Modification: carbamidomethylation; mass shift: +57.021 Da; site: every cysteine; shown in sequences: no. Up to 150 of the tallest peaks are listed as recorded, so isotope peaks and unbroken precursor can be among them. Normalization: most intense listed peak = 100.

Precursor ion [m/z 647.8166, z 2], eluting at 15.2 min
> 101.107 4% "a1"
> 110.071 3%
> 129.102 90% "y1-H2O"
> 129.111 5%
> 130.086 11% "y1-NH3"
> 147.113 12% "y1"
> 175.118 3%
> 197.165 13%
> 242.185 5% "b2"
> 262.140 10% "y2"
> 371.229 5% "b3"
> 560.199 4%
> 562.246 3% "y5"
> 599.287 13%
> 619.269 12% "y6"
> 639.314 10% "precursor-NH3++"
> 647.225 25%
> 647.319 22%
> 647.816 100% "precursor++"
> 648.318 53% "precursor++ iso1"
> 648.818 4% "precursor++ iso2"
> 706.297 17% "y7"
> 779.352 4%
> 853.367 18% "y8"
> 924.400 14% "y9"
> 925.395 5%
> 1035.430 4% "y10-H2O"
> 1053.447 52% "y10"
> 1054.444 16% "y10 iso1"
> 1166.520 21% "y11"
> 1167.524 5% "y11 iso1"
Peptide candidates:
* KIEAFSGGNEDK (almost certain, 99%)
Mods: none; Chemical formula: C55H87N15O21; Calculated monoisotopic mass: 1293.6201 Da; Precursor mass error: -1.1 ppm; Backbone bonds with an ion: 9 of 11; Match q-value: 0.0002; Observed mass: 1293.619 Da; Order taken from the database: G8-E10

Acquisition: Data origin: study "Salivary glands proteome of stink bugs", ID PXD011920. Sample conditions: material: salivary glands (mature females); extract: soluble protein, trypsin digest. Digestion was done with trypsin. The instrument used was Q Exactive Plus.